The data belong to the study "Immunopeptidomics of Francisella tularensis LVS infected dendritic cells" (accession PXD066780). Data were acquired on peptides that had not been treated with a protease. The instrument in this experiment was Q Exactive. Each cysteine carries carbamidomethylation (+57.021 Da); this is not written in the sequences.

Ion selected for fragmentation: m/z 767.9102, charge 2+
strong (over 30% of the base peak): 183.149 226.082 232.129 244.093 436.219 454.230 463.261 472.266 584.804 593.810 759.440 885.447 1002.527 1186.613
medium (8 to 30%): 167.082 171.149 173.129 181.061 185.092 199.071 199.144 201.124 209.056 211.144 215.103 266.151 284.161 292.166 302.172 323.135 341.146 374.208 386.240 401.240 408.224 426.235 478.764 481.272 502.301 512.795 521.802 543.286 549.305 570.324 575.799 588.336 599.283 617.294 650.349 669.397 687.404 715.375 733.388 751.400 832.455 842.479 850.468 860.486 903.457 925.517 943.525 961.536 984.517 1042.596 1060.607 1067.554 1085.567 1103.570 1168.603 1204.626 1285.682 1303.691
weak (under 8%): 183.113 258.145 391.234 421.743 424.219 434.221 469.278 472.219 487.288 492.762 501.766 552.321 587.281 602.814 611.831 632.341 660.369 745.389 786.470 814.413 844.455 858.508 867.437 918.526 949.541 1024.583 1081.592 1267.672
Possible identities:
  ENPIYKSAVTTVVN | 99%
Modifications: none; Error: +1.3 ppm; Cleavages seen: 10 of 13; Protein match: Integrin beta-1 (Itgb1, P09055); Protein positions: 779-792; Precursor neutral mass: 1533.806 Da; Order taken from the database: E1-N2, S7-A8, V13-N14
Identified fragments: 232.129 is y2 | 244.093 is b2 | 436.219 is b4-H2O | 226.082 is b2-H2O | 885.447 is b8-H2O | 454.230 is b4 | 183.149 is int PI-CO | 1186.613 is b11-H2O | 1002.527 is b9 | 593.810 is b11-H2O²⁺ | 215.103 is y2-NH3 | 617.294 is b5 | 284.161 is int VTT-H2O | 599.283 is b5-H2O | 341.146 is b3 | 426.235 is a4 | 1204.626 is b11 | 201.124 is int VT | 211.144 is int PI | 984.517 is b9-H2O | 323.135 is b3-H2O | 199.144 is int VV | 374.208 is int PIY | 903.457 is b8 | 292.166 is int YK | 171.149 is int VV-CO | 502.301 is int PIYK | 1085.567 is b10-H2O | 1303.691 is b12 | 173.129 is int VT-CO | 543.286 is b10-H2O²⁺ | 386.240 is int KSAV | 302.172 is int VTT | 401.240 is int VTTV | 1285.682 is b12-H2O | 1103.570 is b10 | 602.814 is b11²⁺ | 501.766 is b9²⁺ | 660.369 is int PIYKSA | 814.413 is b7-H2O | 745.389 is b6 | 492.762 is b9-H2O²⁺ | 1081.592 is y10 | 918.526 is y9 | 258.145 is int SAV | 183.113 is int VT-H2O